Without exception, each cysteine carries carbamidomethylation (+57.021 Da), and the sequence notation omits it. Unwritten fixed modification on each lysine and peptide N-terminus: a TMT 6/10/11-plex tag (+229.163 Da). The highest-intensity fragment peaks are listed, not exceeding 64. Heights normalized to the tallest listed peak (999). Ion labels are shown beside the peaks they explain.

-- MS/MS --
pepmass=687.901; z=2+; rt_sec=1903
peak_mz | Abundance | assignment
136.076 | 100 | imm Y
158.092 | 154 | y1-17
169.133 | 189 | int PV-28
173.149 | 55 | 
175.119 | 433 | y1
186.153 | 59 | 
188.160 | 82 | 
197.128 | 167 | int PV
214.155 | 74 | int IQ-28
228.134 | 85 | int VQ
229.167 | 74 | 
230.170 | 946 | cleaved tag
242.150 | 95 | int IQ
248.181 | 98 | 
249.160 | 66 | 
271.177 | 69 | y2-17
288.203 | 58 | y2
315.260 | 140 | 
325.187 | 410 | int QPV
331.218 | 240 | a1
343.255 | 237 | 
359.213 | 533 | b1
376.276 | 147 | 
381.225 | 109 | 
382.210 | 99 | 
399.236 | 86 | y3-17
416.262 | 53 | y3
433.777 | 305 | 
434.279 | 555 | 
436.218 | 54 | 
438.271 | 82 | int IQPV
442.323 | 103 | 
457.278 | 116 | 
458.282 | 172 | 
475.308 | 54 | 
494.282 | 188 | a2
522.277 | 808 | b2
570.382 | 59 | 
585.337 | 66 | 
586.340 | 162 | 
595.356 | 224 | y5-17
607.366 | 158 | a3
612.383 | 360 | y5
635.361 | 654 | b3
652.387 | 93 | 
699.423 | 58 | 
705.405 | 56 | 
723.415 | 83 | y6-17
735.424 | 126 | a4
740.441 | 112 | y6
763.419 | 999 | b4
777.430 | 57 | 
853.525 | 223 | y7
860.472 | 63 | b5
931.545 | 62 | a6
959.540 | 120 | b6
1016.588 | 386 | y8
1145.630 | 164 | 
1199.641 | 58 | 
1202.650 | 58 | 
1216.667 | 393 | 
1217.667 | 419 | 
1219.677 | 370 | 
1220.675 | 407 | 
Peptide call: EYIQPVQLR (99%)
PTMs: only the fixed ones
Monoisotopic mass: 1373.7870 Da
Cleavages seen: 8 of 8
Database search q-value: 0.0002
Protein match: Son of sevenless homolog 1 (Drosophila) (Sos1, A6H9Q3)
Position in protein: 680-688
Measured neutral mass: 1373.787 Da

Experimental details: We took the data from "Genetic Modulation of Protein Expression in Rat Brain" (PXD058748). In terms of species, the sample is from Rattus norvegicus. Recorded for this sample: material: whole brain. The proteins underwent trypsin digestion. Tandem mass spectra were obtained on Orbitrap Fusion by means of HCD fragmentation.